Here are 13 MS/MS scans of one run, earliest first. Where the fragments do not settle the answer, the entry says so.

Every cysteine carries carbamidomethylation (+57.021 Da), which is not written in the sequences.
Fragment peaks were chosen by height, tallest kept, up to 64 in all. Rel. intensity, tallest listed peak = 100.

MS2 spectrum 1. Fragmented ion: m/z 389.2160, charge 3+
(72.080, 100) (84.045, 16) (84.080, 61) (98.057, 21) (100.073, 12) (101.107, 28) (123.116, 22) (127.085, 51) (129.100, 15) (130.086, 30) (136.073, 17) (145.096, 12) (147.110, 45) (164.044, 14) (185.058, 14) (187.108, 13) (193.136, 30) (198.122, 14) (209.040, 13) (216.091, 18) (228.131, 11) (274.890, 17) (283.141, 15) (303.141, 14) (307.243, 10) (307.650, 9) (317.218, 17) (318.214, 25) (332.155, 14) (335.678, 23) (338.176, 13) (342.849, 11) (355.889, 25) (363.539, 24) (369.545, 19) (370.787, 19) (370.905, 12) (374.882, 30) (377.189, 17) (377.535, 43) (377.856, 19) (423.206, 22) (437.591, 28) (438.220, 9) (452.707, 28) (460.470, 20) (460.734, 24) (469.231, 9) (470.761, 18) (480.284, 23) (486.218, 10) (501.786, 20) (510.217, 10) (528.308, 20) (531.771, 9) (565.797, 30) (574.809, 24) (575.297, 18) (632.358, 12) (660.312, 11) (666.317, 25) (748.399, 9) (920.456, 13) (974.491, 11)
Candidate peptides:
1. YRVDSGK(+43.01)AVK | outside chance, 35%
2. something unlisted | favoured, 65%
Observed mass: 1164.626 Da
Assignments:
147.110: y1
317.218: y3
501.786: y9(2+)
920.456: b8
460.734: b8(2+)
129.100: y1-18
130.086: y1-17
528.308: y5-17
303.141: b2-17
660.312: b6-18
72.080: immonium V
84.080: immonium K-17
101.107: immonium K
136.073: immonium Y

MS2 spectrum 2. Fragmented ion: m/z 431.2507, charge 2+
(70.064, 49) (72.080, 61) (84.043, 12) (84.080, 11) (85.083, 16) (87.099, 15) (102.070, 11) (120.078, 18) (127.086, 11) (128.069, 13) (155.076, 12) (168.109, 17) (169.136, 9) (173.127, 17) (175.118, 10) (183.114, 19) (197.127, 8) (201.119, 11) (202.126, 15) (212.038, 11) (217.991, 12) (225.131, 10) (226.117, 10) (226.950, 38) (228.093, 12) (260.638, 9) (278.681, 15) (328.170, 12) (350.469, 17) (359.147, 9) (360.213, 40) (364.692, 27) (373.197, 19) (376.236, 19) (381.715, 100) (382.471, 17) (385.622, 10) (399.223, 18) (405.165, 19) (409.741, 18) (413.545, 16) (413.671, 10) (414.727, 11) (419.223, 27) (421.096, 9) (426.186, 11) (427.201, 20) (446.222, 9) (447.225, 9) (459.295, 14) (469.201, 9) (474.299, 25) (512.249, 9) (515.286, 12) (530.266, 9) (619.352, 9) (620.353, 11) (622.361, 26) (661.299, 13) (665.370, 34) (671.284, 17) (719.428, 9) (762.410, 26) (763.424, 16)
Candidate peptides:
1. (+43.01)-VPYKGVR | uncertain, 60%
2. VPYK(+43.01)GVR | outside chance, 20%
3. something unlisted | outside chance, 20%
The fragments leave the site open.
Observed mass: 860.487 Da
Assignments for the leading candidate:
175.118: y1
459.295: y4
622.361: y5
719.428: y6
360.213: y6(2+)
70.064: immonium P
72.080: immonium V
84.080: immonium K-17

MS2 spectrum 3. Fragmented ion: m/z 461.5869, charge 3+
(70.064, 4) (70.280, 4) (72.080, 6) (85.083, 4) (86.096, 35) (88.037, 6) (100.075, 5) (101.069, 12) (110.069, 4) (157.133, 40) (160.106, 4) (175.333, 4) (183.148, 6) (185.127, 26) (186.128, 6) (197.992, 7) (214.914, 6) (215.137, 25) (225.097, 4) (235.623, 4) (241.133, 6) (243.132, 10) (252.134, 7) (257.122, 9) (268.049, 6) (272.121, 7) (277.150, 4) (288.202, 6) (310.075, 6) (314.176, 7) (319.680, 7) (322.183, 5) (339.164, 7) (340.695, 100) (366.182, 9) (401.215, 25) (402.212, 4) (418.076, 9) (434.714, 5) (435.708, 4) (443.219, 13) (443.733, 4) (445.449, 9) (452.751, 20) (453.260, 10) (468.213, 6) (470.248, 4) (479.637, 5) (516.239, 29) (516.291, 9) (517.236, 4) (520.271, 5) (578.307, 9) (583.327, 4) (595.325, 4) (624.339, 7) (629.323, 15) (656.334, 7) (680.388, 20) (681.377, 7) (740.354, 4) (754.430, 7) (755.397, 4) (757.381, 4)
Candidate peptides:
1. AIAAK(+43.01)QQIDPER | favoured, 75%
2. (+43.01)-AIAAKQQIDPER | outside chance, 10%
3. something unlisted | outside chance, 15%
The fragments leave the site open.
Observed mass: 1381.739 Da
Assignments for the leading candidate:
401.215: y3
516.239: y4
629.323: y5
757.381: y6
443.219: y7(2+)
185.127: b2
754.430: b7
740.354: y6-17
434.714: y7-17(2+)
157.133: a2
70.064: immonium P
86.096: immonium L/I
101.069: immonium Q

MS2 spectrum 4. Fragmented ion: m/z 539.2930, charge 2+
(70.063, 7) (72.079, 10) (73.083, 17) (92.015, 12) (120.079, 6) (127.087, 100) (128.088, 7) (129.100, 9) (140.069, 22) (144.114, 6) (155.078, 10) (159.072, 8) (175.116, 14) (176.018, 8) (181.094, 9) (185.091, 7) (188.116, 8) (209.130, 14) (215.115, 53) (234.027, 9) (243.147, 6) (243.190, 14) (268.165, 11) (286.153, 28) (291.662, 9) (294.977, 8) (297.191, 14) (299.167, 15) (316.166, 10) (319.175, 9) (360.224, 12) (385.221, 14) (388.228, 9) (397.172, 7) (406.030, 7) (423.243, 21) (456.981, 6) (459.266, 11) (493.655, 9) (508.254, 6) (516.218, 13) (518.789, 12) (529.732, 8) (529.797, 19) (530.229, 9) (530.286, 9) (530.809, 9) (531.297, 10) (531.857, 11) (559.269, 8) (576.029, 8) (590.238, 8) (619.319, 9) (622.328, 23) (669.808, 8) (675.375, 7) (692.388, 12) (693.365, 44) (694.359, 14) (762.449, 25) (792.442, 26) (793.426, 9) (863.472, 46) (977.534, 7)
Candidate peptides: none found
Observed mass: 1076.571 Da

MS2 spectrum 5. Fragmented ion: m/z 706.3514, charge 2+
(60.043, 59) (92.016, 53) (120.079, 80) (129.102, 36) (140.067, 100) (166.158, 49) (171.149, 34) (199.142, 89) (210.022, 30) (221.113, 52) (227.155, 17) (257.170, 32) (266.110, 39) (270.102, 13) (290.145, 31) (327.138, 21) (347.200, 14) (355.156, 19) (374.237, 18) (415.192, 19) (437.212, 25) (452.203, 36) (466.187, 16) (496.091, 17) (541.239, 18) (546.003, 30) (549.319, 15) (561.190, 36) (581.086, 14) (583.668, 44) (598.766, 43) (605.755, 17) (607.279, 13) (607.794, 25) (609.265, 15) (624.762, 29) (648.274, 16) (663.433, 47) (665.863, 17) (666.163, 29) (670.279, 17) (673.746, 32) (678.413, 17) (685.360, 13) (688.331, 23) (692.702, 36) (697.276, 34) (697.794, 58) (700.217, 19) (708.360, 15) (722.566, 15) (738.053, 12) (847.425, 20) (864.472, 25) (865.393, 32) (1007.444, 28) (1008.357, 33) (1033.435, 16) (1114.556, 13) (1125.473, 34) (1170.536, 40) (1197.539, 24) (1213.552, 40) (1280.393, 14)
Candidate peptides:
1. VVFSNEK(+43.01)QFDR | outside chance, 25%
2. something unlisted | favoured, 75%
Observed mass: 1410.688 Da
Assignments:
290.145: y2
437.212: y3
1213.552: y9
607.279: y9(2+)
199.142: b2
847.425: b7
598.766: y9-17(2+)
171.149: a2
60.043: immonium S
120.079: immonium F

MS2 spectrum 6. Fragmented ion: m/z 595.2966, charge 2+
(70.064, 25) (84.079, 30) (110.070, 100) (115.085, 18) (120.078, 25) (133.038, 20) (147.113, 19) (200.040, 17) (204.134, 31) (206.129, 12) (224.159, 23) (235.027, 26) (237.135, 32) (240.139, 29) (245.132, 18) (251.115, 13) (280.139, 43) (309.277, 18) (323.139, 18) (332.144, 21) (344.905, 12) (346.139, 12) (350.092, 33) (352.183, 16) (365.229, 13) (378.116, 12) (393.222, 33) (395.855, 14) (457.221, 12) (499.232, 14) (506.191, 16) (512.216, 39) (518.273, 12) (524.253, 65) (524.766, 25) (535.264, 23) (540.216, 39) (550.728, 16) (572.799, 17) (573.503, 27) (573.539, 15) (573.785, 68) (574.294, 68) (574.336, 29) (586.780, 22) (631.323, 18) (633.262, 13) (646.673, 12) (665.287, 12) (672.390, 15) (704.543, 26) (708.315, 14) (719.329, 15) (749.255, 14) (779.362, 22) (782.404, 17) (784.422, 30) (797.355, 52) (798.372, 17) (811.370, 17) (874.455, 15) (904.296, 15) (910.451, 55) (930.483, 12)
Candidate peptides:
1. (+43.01)-VHLFDTETGK | probable, 85%
2. something unlisted | outside chance, 15%
Backbone bonds with an ion: 6 of 9; Protein match: ABC-type D-xylose/L-arabinose transporter (malK, I3R823); Observed mass: 1188.579 Da
Assignments:
147.113: y1
204.134: y2
535.264: y5
797.355: y7
910.451: y8
524.253: y9(2+)
280.139: b2
393.222: b3
633.262: y6-17
779.362: y7-18
115.085: a1
365.229: a3
586.780: p-17(2+)
332.144: TET internal
84.079: immonium K-17
110.070: immonium H

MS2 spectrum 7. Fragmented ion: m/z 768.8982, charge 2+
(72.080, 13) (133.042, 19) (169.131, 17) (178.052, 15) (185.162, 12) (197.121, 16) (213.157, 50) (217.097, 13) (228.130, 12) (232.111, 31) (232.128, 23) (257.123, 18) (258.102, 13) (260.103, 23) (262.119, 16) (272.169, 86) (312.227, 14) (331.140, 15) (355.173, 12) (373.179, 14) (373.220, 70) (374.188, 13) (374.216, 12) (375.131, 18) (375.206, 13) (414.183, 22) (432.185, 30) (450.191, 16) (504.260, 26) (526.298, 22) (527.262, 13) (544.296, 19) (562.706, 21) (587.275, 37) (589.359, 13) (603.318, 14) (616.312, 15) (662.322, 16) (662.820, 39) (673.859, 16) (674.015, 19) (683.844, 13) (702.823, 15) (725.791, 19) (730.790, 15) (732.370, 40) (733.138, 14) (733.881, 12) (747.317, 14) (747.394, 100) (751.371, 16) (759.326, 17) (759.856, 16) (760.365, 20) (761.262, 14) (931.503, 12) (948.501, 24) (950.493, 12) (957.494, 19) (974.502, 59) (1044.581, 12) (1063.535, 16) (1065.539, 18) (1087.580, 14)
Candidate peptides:
1. FNSTIAK(+43.01)EVMTPR | probable, 90%
Backbone bonds with an ion: 8 of 12; Observed mass: 1535.782 Da
Assignments:
272.169: y2
373.220: y3
504.260: y4
603.318: y5
732.370: y6
974.502: y8
1087.580: y9
544.296: y9(2+)
262.119: b2
450.191: b4
957.494: y8-17
331.140: b3-18
432.185: b4-18
616.312: b6-18
760.365: p-17(2+)
72.080: immonium V

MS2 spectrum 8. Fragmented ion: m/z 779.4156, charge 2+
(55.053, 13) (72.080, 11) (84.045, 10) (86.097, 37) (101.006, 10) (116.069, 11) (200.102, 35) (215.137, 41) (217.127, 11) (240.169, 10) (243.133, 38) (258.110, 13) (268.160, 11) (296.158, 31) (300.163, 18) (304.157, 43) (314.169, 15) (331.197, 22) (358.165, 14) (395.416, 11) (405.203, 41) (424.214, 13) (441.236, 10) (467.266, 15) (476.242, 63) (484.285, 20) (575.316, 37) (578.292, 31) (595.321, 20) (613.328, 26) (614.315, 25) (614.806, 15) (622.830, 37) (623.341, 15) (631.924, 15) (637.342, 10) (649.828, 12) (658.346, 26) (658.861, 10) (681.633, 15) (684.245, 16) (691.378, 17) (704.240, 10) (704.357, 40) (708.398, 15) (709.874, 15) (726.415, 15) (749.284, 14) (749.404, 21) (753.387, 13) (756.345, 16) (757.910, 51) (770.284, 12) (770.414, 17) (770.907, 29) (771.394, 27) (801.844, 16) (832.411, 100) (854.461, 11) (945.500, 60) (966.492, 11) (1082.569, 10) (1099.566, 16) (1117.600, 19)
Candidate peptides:
1. ELAQK(+43.01)IQEVATER | probable, 90%
Backbone bonds with an ion: 9 of 12; Protein match: Respiratory nitrate reductase subunit alpha (narG, I3R9M9); Observed mass: 1556.817 Da
Assignments:
304.157: y2
405.203: y3
476.242: y4
575.316: y5
704.357: y6
832.411: y7
945.500: y8
622.830: y10(2+)
658.346: y11(2+)
243.133: b2
314.169: b3
613.328: b5
726.415: b6
854.461: b7
1082.569: b9
1099.566: y9-17
614.315: y10-17(2+)
649.828: y11-17(2+)
296.158: b3-18
424.214: b4-18
595.321: b5-18
708.398: b6-18
966.492: b8-17
215.137: a2
770.414: p-18(2+)
770.907: p-17(2+)
200.102: AQ internal
300.163: QK(+43.01) internal
484.285: LAQK(+43.01) internal
72.080: immonium V
84.045: immonium E-18
86.097: immonium L/I

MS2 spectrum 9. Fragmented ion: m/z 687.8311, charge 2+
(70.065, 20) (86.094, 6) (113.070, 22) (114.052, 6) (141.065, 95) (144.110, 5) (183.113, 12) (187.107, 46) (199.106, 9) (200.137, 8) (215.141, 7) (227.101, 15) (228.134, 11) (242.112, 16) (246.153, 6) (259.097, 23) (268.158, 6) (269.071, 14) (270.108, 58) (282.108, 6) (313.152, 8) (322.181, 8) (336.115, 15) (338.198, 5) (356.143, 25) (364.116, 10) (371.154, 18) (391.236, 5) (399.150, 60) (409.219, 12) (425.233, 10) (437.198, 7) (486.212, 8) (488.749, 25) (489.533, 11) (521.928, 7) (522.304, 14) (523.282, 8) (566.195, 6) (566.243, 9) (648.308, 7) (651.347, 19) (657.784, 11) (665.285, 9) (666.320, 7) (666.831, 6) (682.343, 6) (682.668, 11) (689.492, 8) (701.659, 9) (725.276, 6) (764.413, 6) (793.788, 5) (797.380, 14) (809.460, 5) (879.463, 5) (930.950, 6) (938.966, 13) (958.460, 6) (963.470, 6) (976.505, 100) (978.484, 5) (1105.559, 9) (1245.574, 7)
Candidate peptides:
1. (+43.01)-PEEPDIELSFR | probable, 85%
2. something unlisted | outside chance, 15%
Backbone bonds with an ion: 7 of 10; Protein match: Na+/H+ antiporter (nhaC1, I3R4L8); Observed mass: 1373.648 Da
Assignments:
409.219: y3
522.304: y4
651.347: y5
879.463: y7
976.505: y8
1105.559: y9
141.065: b1
270.108: b2
399.150: b3
113.070: a1
242.112: a2
371.154: a3
199.106: EP-28 internal
227.101: EP internal
356.143: EEP internal
70.065: immonium P
86.094: immonium L/I

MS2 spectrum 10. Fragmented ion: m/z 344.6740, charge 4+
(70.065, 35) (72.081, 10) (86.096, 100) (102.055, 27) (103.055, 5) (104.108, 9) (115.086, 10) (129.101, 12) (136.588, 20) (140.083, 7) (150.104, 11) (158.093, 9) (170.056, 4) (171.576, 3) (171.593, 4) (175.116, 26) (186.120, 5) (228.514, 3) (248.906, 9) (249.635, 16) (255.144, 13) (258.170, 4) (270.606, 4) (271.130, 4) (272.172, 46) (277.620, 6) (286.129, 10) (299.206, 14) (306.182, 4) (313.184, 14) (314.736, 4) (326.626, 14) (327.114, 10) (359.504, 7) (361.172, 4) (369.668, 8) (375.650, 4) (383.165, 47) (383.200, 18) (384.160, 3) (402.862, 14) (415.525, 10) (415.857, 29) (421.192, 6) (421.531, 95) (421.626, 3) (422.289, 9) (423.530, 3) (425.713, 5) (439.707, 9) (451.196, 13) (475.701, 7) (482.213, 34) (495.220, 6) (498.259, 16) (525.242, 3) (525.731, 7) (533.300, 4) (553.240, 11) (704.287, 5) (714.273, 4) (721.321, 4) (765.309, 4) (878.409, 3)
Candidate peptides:
1. LGGVVWDLPEPR + a calcium ion in place of two protons (+37.947 Da) (site open) | probable, 90%
Observed mass: 1374.667 Da
Assignments:
175.116: y1
272.172: y2
136.588: y2(2+)
498.259: y4
249.635: y4(2+)
306.182: y5(2+)
475.701: y7(2+)
525.242: y8(2+)
765.309: b7
878.409: b8
158.093: y1-17
255.144: y2-17
383.200: y3-18
313.184: GGVV internal
70.065: immonium P
72.081: immonium V
86.096: immonium L/I
102.055: immonium E

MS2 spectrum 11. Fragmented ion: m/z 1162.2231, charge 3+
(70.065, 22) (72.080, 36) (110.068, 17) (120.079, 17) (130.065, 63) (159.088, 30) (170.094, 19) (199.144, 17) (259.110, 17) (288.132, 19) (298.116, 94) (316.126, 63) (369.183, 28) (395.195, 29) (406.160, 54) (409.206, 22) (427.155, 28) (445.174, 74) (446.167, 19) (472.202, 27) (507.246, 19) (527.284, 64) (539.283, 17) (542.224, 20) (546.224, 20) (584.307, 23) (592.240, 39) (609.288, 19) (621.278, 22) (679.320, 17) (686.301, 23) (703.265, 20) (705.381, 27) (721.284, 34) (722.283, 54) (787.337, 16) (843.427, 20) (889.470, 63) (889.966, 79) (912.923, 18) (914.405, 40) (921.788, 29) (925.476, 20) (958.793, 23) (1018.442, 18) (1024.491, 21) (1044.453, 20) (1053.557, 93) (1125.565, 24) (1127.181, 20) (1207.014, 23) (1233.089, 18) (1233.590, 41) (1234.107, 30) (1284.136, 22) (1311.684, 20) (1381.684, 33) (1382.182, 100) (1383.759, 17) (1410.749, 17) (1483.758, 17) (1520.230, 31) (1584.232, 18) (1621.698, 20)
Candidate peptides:
1. EWEFEPTVSEGDEVAPGDVVGTVPETVTIEHK selected as M+2 | probable, 90%
Backbone bonds with an ion: 8 of 31; Protein match: A-type ATP synthase subunit A (atpA, I3R1D1); Observed mass: 3483.647 Da (M+2 peak)
Assignments:
1053.557: y9
527.284: y9(2+)
705.381: y13(2+)
889.470: y17(2+)
1233.089: y24(2+)
1381.684: y27(2+)
316.126: b2
445.174: b3
592.240: b4
721.284: b5
1018.442: b8
298.116: b2-18
427.155: b3-18
703.265: b5-18
288.132: a2
406.160: EFE internal
70.065: immonium P
72.080: immonium V
110.068: immonium H
120.079: immonium F
722.283: b5 isotope
889.966: y17(2+) isotope
1233.590: y24(2+) isotope
1382.182: y27(2+) isotope

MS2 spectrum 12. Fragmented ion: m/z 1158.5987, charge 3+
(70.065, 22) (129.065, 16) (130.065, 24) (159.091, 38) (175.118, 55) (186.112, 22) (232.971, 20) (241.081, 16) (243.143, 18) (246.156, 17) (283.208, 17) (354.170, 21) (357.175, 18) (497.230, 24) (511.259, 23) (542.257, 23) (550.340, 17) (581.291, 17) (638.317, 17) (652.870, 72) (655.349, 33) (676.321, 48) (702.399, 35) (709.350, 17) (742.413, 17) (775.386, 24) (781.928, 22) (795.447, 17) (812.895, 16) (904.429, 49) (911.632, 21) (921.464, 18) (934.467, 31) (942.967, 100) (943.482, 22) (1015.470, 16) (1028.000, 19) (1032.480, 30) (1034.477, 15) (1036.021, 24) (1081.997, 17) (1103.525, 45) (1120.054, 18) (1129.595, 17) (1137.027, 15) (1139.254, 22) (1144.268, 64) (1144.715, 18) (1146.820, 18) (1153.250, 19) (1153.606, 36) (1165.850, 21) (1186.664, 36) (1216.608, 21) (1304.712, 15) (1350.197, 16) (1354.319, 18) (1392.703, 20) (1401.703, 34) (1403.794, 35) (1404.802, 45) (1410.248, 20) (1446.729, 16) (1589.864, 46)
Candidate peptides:
1. VAGENAIPRPVTVVWPQQSGK(+43.01)IAQEVNNAMAR | outside chance, 35%
2. something unlisted | favoured, 65%
Observed mass: 3472.774 Da
Assignments:
175.118: y1
246.156: y2
676.321: y6
775.386: y7
904.429: y8
1032.480: y9
1103.525: y10
1216.608: y11
942.967: y17(2+)
1036.021: y18(2+)
1410.248: y25(2+)
357.175: b4
542.257: b6
655.349: b7
1304.712: b13
652.870: b13(2+)
1403.794: b14
702.399: b14(2+)
1589.864: b15
795.447: b15(2+)
1129.595: b21(2+)
1350.197: b25(2+)
1015.470: y9-17
934.467: y17-17(2+)
1401.703: y25-17(2+)
638.317: b7-17
129.065: AG internal
70.065: immonium P
159.091: immonium W
1404.802: b14 isotope

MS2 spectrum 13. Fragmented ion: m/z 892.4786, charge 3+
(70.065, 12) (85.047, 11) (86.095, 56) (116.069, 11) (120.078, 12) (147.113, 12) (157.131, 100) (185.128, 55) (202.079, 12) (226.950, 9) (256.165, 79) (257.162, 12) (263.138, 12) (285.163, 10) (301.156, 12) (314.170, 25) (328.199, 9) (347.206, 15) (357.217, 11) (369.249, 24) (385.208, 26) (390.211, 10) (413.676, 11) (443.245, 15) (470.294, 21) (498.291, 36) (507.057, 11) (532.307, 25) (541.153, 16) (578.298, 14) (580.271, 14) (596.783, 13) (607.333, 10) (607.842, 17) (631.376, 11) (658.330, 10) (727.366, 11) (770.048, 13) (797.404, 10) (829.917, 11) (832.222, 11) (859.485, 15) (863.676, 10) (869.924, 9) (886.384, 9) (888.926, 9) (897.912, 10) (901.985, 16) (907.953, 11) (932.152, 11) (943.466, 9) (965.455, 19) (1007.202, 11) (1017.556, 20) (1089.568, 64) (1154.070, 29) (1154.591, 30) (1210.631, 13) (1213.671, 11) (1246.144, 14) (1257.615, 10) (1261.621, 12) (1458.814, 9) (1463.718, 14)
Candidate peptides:
1. ALALEPEFIVLDEPVSALDVSVQAK and a sodium ion in place of a proton (+21.982 Da), position not fixed by the fragments | uncertain, 40%
2. something unlisted | uncertain, 60%
Observed mass: 2674.414 Da
Assignments:
147.113: y1
532.307: y5
631.376: y6
859.485: y8
1017.556: y10
1213.671: y12
1089.568: y20(2+)
1210.631: y22(2+)
1246.144: y23(2+)
185.128: b2
256.165: b3
369.249: b4
498.291: b5
328.199: y3-18
157.131: a2
470.294: a5
314.170: ALE internal
70.065: immonium P
86.095: immonium L/I
120.078: immonium F

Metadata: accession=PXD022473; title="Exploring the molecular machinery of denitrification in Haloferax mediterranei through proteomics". Derived from Haloferax mediterranei ATCC 33500. Recorded for this sample: strain: R-4 (ATCC 33500); material: membrane fraction (detergent micelles); genotype: wild type; treatment: anaerobic with 50 mM nitrate (denitrifying); time: 6 days anaerobic incubation; medium: 20% salt water with 0.5% yeast extract; extract: Triton X-100 solubilised membrane proteins; method: reversed-phase peptide LC, positive ESI QTOF, Auto MS/MS. Enzyme: trypsin. Fragmented using CID.